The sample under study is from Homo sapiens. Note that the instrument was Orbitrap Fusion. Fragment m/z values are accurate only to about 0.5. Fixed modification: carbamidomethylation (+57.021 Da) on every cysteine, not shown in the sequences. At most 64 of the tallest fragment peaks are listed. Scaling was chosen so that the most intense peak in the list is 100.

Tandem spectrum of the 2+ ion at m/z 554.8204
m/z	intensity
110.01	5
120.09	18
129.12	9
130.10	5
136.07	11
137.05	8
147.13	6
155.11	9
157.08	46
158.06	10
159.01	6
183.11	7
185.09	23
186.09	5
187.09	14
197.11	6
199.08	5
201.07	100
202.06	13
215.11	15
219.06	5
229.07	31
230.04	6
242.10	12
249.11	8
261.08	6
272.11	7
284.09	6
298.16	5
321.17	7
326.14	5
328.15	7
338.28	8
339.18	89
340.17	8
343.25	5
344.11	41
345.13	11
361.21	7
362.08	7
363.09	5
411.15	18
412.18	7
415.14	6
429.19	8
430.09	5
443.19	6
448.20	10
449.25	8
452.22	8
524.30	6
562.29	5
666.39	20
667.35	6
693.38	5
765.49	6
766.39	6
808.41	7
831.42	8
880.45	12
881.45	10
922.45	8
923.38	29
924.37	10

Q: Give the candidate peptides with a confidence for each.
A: DLDVITIPSK(+8) (confidence 99%)

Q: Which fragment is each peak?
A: 201.07 -> a2, 339.18 -> y3, 344.11 -> b3, 229.07 -> b2, 666.39 -> y6, 880.45 -> y8, 242.10 -> y2, 155.11 -> y1, 452.22 -> y4, 321.17 -> y3-H2O, 765.49 -> y7, 667.35 -> y6 isotope, 415.14 -> a4, 443.19 -> b4, 326.14 -> b3-H2O

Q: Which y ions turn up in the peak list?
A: y1, y2, y3, y4, y6, y7 and y8.